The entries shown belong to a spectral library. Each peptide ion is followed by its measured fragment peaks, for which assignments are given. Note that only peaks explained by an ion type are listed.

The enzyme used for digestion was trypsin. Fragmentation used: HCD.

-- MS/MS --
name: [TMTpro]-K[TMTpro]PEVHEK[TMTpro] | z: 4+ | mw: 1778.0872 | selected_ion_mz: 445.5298
110.072	1000 imm H
227.103	80 internal PE
237.135	65 internal VH
239.114	34 internal HE-CO
267.109	65 internal HE
305.214	167 tag ion
359.214	211 y3++
369.262	306 b1++
408.749	37 y4++
451.320	381 y1
482.310	722 b3++
521.796	44 y6++
531.844	397 b4++
562.352	80 y2-H2O
580.361	429 y2
600.373	35 b5++
717.422	129 y3
1042.587	64 y6
Est. probability: 99%

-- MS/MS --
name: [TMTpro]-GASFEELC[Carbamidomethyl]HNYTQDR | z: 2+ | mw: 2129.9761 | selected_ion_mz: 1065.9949
110.072	136 imm H
175.119	1000 y1
305.215	160 tag ion
362.236	339 b1
405.278	167 a2
418.204	116 y3
433.273	280 b2
519.253	172 y4
520.305	268 b3
667.373	149 b4
682.316	205 y5
725.341	182 b10++
779.332	114 y6-NH3
796.358	238 y6
796.419	253 b5
925.460	413 b6
933.418	309 y7
1038.544	240 b7
1056.991	251 p-H2O++
1093.448	281 y8
1198.574	223 b8
1206.533	395 y9
1335.572	290 y10
1464.619	193 y11
1611.688	150 y12
1698.717	173 y13
1769.754	116 y14
1956.858	262 b14
Est. probability: 99%